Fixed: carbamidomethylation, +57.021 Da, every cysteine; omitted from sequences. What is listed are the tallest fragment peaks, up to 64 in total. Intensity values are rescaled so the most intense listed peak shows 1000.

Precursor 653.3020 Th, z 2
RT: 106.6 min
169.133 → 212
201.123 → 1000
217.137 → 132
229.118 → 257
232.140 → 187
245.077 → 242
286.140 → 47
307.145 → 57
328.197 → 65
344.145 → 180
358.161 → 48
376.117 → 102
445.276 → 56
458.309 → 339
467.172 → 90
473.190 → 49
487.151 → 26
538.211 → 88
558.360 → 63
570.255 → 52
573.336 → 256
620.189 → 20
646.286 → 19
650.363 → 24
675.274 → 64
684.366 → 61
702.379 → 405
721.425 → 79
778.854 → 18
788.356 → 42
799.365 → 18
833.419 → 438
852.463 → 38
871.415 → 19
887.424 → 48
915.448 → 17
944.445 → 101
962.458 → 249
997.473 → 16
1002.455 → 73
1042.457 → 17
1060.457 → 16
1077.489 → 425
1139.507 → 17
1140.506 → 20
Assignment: DLDEMEDILGR
Confidence: very strong
Formula: C53H88N14O22S
Calculated monoisotopic mass: 1304.5918 Da
Precursor mass error: -1.8 ppm
Explained intensity: 76%
Bonds covered: 7 of 10
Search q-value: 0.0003
From protein: Fibrinogen gamma chain (fgg, A0A1S3RF10)
Organism: Salmo salar
Neutral mass: 1304.589 Da
Residues the ladder does not order: D1-L2, G10-R11
Ions assigned:
169.133 → 212 "none"
201.123 → 1000 "a2"
217.137 → 132 "none"
229.118 → 257 "b2"
232.140 → 187 "y2"
245.077 → 242 "int(DE)"
286.140 → 47 "none"
307.145 → 57 "none"
328.197 → 65 "y3-17"
344.145 → 180 "b3"
358.161 → 48 "int(LDE)"
376.117 → 102 "int(DEM)"
445.276 → 56 "none"
458.309 → 339 "y4"
467.172 → 90 "none"
473.190 → 49 "b4"
487.151 → 26 "none"
538.211 → 88 "none"
558.360 → 63 "none"
570.255 → 52 "none"
573.336 → 256 "y5"
620.189 → 20 "none"
646.286 → 19 "none"
650.363 → 24 "none"
675.274 → 64 "none"
684.366 → 61 "y6-18"
702.379 → 405 "y6"
721.425 → 79 "none"
778.854 → 18 "none"
788.356 → 42 "none"
799.365 → 18 "none"
833.419 → 438 "y7"
852.463 → 38 "none"
871.415 → 19 "none"
887.424 → 48 "none"
915.448 → 17 "none"
944.445 → 101 "y8-18"
962.458 → 249 "y8"
997.473 → 16 "none"
1002.455 → 73 "none"
1042.457 → 17 "none"
1060.457 → 16 "y9-17"
1077.489 → 425 "y9"
1139.507 → 17 "none"
1140.506 → 20 "none"

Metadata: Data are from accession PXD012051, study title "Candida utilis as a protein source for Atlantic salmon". Sample source (organism): Salmo salar. Conditions of this sample: material: blood plasma. Digestion protease: trypsin. Mass spectrometer used: Q Exactive.